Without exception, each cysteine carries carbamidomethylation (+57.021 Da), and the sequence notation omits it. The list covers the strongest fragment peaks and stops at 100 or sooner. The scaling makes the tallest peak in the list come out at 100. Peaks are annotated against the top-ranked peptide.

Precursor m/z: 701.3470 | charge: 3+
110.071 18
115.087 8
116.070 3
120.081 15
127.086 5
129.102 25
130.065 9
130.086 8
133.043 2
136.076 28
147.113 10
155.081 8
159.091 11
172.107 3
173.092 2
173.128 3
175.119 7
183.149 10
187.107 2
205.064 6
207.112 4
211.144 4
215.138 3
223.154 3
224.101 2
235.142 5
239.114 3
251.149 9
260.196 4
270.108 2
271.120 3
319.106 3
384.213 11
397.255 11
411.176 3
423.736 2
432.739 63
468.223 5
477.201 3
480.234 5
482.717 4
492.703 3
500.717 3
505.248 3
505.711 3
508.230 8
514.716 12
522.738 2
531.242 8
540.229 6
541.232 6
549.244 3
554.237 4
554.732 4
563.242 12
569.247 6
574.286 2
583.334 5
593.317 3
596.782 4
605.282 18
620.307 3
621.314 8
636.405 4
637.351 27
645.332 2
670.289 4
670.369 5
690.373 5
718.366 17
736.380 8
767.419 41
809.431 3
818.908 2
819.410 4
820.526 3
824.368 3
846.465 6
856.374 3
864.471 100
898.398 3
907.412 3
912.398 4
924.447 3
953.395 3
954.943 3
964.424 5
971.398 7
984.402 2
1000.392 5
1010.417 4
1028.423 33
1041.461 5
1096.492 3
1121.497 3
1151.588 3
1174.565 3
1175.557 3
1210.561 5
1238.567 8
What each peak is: {"110.071": "imm H", "127.086": "int. GP-CO", "129.102": "y1-H2O", "130.086": "y1-NH3", "147.113": "y1", "155.081": "int. GP", "159.091": "imm W", "183.149": "int. PL-CO", "205.064": "b2", "211.144": "int. PL", "223.154": "int. LH-CO", "239.114": "int. HT", "251.149": "int. LH", "260.196": "y2", "270.108": "int. DGP", "319.106": "b3", "384.213": "y6++", "397.255": "y3", "411.176": "int. SWH", "423.736": "y7-H2O++", "432.739": "y7++", "468.223": "int. PPSW", "477.201": "b8-H2O++", "505.248": "b5-CH4SO", "505.711": "b9-H2O++", "508.230": "int. PSWH", "514.716": "b9++", "554.237": "b10-H2O++", "554.732": "b10-NH3++", "563.242": "b10++", "569.247": "b5", "583.334": "y4", "605.282": "int. PPSWH", "621.314": "int. PSWHI", "670.369": "y5", "718.366": "int. PPSWHI", "767.419": "y6", "846.465": "y7-H2O", "856.374": "b7", "864.471": "y7", "953.395": "b8-H2O", "964.424": "b9-CH4SO", "971.398": "b8", "1010.417": "b9-H2O", "1028.423": "b9", "1174.565": "b11-CH4SO", "1210.561": "a11", "1238.567": "b11"}
Candidate sequences: {"M[Oxidation]GNLHTWDGPLPPSWHIK": 0.99}
Monoisotopic mass: 2101.0204 Da | Precursor error: -0.6 ppm | Intensity explained: 68% | Bond coverage: 14 of 17 | Order taken from the database: M1-G2, L4-H5, T6-W7

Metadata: Sample: Homo sapiens. Experimental condition: material: urine; clinical group: healthy; extract: protein fraction (ultrafiltration retentate, digested); fraction: fraction 7-9; method: LC-MS/MS, Q Exactive. Ion dissociation was performed by HCD.